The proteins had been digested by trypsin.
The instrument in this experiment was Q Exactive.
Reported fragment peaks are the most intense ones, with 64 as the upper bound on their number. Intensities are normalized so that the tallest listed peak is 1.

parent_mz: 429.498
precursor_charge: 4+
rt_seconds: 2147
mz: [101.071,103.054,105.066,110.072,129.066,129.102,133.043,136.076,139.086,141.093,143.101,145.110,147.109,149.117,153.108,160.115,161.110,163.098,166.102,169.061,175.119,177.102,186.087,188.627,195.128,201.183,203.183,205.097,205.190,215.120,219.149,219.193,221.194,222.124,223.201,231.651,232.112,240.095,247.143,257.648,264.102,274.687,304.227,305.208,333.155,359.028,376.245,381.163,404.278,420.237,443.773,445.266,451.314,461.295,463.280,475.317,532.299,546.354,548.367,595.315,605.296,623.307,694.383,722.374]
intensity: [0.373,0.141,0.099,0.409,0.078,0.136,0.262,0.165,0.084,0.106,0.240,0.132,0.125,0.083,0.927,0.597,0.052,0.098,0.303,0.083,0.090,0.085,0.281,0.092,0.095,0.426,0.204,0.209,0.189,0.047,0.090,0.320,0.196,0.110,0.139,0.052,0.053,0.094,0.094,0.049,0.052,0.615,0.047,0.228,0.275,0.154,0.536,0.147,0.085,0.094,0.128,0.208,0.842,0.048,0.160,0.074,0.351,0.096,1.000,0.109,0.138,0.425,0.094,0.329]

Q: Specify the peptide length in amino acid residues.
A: Its length is 10 residues.

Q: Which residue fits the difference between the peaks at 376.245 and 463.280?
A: It works out to 87.035, which fits serine (S) (residue mass 87.032).

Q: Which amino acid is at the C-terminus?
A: K, lysine.

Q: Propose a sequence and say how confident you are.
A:
* [iTRAQ8plex]-ASC[Carbamidomethyl]VFGQLPK[iTRAQ8plex], secure

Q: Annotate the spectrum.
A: 101.071 (Imm-Q), 133.043 (Imm-C(cam)), 274.687 (y2++), 305.208 (cleaved tag), 333.155 (internal-FGQ), 376.245 (b1), 445.266 (b2-H2O), 451.314 (y1), 463.280 (b2), 548.367 (y2), 595.315 (a3), 605.296 (b3-H2O), 623.307 (b3), 694.383 (a4), 722.374 (b4)

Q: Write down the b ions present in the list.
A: b1, b2, b3 and b4.

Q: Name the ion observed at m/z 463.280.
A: The annotation at m/z 463.280 is b2, which stands for the first 2 residues (AS), charge 1+.